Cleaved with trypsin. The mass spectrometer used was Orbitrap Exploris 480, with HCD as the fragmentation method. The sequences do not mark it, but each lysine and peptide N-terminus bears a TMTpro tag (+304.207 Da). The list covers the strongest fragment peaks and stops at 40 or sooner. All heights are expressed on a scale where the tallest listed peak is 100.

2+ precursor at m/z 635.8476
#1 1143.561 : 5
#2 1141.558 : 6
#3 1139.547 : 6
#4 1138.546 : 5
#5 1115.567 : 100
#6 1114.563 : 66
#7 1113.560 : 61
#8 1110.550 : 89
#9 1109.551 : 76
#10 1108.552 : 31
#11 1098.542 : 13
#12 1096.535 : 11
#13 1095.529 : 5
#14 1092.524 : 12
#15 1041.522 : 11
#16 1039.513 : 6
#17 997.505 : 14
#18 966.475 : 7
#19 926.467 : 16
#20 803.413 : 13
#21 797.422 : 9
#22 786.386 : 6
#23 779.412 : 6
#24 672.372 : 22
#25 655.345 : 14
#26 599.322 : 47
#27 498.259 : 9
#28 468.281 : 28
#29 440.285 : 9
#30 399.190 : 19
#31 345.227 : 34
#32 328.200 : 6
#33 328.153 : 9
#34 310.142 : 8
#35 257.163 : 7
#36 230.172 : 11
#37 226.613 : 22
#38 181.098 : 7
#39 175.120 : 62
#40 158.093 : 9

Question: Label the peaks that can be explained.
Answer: 175.120 (y1), 345.227 (y3), 672.372 (y6), 803.413 (y7), 468.281 (b1), 599.322 (b2), 797.422 (b4), 926.467 (b5), 997.505 (b6), 158.093 (y1-17), 257.163 (y2-17), 328.200 (y3-17), 655.345 (y6-17), 786.386 (y7-17), 779.412 (b4-18), 440.285 (a1), 310.142 (int. PTE-18), 328.153 (int. PTE), 399.190 (int. PTEA), 498.259 (int. PTEAV)

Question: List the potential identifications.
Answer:
1. YMPTEAVR - near certain, 99%

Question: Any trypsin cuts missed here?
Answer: Missed cleavages: none.

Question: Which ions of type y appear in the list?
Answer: y1, y3, y6 and y7.